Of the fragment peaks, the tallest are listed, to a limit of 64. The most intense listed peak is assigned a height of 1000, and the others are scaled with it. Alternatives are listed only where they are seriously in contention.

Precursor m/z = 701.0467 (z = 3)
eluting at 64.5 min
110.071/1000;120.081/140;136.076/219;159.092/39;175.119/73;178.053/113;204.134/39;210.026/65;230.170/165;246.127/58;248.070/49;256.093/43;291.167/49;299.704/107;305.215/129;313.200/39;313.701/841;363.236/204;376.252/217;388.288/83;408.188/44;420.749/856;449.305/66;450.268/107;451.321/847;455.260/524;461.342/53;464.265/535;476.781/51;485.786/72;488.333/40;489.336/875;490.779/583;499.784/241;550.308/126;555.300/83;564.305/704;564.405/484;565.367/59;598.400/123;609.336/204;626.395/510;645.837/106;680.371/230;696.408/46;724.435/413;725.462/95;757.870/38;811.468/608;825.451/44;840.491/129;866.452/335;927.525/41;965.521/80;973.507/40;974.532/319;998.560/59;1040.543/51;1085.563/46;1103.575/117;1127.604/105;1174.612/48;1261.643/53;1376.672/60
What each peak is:
* 451.321 = y1 +K[+304.2071]
* 564.405 = y2 +L
* 724.435 = y3 +C[+57.0215]
* 811.468 = y4 +S
* 974.532 = y5 +Y
* 1103.575 = y6 +E
* 1174.612 = y7 +A
* 1261.643 = y8 +S
* 1376.672 = y9 +D
* 376.252 = b1 +[+304.2071]-A
* 489.336 = b2 +L
* 626.395 = b3 +H
* 313.701 = b3++
* 725.462 = b4 +V
* 363.236 = b4++
* 840.491 = b5 +D
* 420.749 = b5++
* 927.525 = b6 +S
* 464.265 = b6++
* 998.560 = b7 +A
* 499.784 = b7++
* 1127.604 = b8 +E
* 564.305 = b8++
* 645.837 = b9++ +Y
* 1085.563 = y6-H2O
* 455.260 = b6-H2O++
* 490.779 = b7-H2O++
* 555.300 = b8-H2O++
* 461.342 = a2
* 598.400 = a3
* 248.070 = int(SC[+57.0215])
* 110.071 = Imm-H
* 136.076 = Imm-Y
* 305.215 = whole tag
Likeliest peptide: [+304.2071]-ALHVDSAEYSC[+57.0215]LK[+304.2071], probability 99%
Chemical formula: C80[13C]14H151N19[15N]4O28S
Error: +0.6 ppm
Matched intensity: 81%
Cleavages seen: 12 of 12
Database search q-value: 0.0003
Order taken from the database: none

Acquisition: Species listed for the study: Acyrthosiphon pisum and Mus musculus. Sample details: material: tissue membrane protein fraction (pooled TMT mix of six tissues); tmt channels: kidney, heart, brain, liver, brown adipose tissue, white adipose tissue (2 replicates each), tissue mixture; extract: SDC-ACE enriched de-palmitoylated peptides; method: TMTpro labelling, high pH RP fractionation, Orbitrap Exploris 480, HCD; fraction: high pH fraction 05. Digestion enzyme: trypsin. How were the ions fragmented? By HCD.